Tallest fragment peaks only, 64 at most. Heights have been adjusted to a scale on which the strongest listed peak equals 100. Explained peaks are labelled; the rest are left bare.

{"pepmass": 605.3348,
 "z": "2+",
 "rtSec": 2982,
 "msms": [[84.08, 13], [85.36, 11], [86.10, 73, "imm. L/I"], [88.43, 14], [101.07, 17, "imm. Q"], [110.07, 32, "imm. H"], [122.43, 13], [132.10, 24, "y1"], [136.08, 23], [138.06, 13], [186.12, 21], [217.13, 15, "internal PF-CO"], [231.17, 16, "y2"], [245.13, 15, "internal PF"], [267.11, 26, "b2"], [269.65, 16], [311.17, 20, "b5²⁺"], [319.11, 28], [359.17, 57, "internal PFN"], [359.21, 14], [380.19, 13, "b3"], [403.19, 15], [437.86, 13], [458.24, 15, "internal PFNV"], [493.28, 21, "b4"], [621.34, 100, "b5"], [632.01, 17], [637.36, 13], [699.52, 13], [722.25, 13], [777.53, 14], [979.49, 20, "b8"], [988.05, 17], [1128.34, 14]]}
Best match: HELLQPFNVL [0.99]
Monoisotopic mass: 1208.6554 Da
Bonds covered: 6 of 9
Species: Homo sapiens

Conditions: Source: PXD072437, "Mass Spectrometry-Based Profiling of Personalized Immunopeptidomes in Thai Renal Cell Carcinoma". Sample species: Homo sapiens. Recorded for this sample: material: kidney tumour tissue; clinical group: renal cell carcinoma; extract: HLA class I immunopeptides (W6/32 immunoprecipitation); fraction: 8. The spectra come from peptides that were not subjected to protease digestion. The mass spectrometer was Q Exactive HF.